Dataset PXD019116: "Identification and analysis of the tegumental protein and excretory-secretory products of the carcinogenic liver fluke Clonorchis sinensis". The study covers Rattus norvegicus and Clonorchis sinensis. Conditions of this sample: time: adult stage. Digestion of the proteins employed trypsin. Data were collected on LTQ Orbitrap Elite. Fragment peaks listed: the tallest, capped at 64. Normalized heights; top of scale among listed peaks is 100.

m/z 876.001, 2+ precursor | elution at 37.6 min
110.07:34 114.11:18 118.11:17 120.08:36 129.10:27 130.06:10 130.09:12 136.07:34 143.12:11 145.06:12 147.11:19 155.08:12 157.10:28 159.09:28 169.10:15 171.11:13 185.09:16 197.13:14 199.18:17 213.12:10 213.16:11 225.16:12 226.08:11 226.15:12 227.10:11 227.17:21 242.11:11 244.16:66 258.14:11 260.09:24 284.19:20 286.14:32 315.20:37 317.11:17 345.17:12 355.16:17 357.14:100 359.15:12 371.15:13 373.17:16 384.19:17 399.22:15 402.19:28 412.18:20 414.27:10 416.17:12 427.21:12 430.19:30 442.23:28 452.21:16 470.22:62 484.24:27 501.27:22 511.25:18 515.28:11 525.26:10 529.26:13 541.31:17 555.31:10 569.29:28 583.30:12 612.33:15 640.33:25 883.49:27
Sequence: VGSDGLILLPSGDLVAPK
Confidence: 0.99
Modified residues: none
Chemical formula: C79H135N19O25
Matched intensity: 48%
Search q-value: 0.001
Order not shown by the fragments: V1-G2, S3-D4, P10-L14
Peak annotations: 129.10 -> a2, 130.09 -> y1-NH3, 147.11 -> y1, 157.10 -> b2, 226.15 -> y2-H2O, 242.11 -> internal PSG, 244.16 -> y2, 260.09 -> internal GSD, 284.19 -> internal GLI, 286.14 -> internal DGL, 315.20 -> y3, 317.11 -> internal GSDG, 357.14 -> internal PSGD, 359.15 -> b4, 373.17 -> internal SDGL, 399.22 -> internal DGLI, 414.27 -> y4, 416.17 -> b5, 470.22 -> internal PSGDL, 501.27 -> a6, 511.25 -> b6-H2O, 529.26 -> b6, 569.29 -> internal PSGDLV, 883.49 -> y9